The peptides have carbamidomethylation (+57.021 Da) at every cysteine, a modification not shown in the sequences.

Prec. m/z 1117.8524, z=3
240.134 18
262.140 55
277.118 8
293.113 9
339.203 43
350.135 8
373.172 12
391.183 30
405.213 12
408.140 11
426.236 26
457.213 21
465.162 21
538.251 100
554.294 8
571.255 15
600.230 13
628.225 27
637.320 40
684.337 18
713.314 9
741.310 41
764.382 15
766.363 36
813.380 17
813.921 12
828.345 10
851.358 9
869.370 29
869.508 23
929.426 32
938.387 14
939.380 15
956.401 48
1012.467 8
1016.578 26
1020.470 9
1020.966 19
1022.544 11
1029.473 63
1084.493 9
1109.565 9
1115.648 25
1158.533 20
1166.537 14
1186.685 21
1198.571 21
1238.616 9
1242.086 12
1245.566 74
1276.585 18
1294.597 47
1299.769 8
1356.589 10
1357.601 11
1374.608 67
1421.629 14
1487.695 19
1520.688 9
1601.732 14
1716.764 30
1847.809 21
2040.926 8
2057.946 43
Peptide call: GYEDYLQSPLQPLMDNLESQTYEVFEKD (confidence 99%)
Modifications: none | Formula: C149H219N33O53S | Calculated monoisotopic mass: 3350.5177 Da | Explained intensity: 84% | Backbone bonds with an ion: 21 of 27 | Source protein: Protein arginine N-methyltransferase 5 (PRMT5, O14744) | Location: 303-330 | Observed mass: 3350.535 Da
Labelled peaks: 262.140 is y2; 391.183 is y3; 538.251 is y4; 637.320 is y5; 766.363 is y6; 929.426 is y7; 1158.533 is y9; 1245.566 is y10; 1374.608 is y11; 1487.695 is y12; 1601.732 is y13; 1716.764 is y14; 1847.809 is y15; 2057.946 is y17; 1029.473 is y17 2+; 1198.571 is y20 2+; 1242.086 is y21 2+; 350.135 is b3; 465.162 is b4; 628.225 is b5; 741.310 is b6; 869.370 is b7; 956.401 is b8; 1166.537 is b10; 1294.597 is b11; 373.172 is y3-H2O; 1012.467 is y8-H2O; 571.255 is y9-NH3 2+; 1356.589 is y11-H2O; 2040.926 is y17-NH3; 1020.470 is y17-H2O 2+; 1020.966 is y17-NH3 2+; 1084.493 is y18-H2O 2+; 851.358 is b7-H2O; 938.387 is b8-H2O; 939.380 is b8-NH3; 1276.585 is b11-H2O; 600.230 is a5; 713.314 is a6; 277.118 is internal-FE; 293.113 is internal-YE; 339.203 is internal-PLQ; 405.213 is internal-YLQ; 408.140 is internal-YED; 426.236 is internal-LQSP; 457.213 is internal-PLMD; 684.337 is internal-PLMDNL; 1357.601 is y11-H2O M+1

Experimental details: Species sampled: Homo sapiens. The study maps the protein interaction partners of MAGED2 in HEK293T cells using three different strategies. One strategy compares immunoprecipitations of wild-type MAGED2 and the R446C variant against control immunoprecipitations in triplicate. Experimental condition: strain: HEK293T; material: cells; treatment: control immunoprecipitation. Ions fragmented via HCD.